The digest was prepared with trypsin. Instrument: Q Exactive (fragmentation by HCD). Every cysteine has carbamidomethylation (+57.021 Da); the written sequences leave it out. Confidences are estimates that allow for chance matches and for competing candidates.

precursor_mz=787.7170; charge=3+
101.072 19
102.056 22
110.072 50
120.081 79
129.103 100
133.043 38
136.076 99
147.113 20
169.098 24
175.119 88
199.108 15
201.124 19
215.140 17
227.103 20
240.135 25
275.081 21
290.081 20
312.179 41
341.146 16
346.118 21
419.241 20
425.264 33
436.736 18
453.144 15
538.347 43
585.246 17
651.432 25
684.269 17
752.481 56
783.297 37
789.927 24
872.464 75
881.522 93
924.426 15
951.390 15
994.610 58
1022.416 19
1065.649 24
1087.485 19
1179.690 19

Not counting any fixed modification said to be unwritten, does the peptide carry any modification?
No, none to report.

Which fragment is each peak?
102.056 imm(E), 110.072 imm(H), 133.043 imm(C(cam)), 136.076 imm(Y), 169.098 PA internal, 175.119 y1, 215.140 TL internal, 240.135 PAA internal, 275.081 CN internal, 290.081 CE internal, 312.179 y2, 346.118 ACN internal, 425.264 y3, 453.144 CEY internal, 538.347 y4, 585.246 PAACNA internal, 651.432 y5, 684.269 b12^2, 752.481 y6, 783.297 b6, 789.927 y14^2, 881.522 y7, 951.390 b8, 994.610 y8, 1065.649 y9, 1179.690 y10

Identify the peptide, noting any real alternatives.
DSKCEYPAACNALETLLIHR - 99%

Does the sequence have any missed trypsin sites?
1 missed: after K3.

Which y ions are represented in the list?
y1, y2, y3, y4, y5, y6, y7, y8, y9, y10 and y14.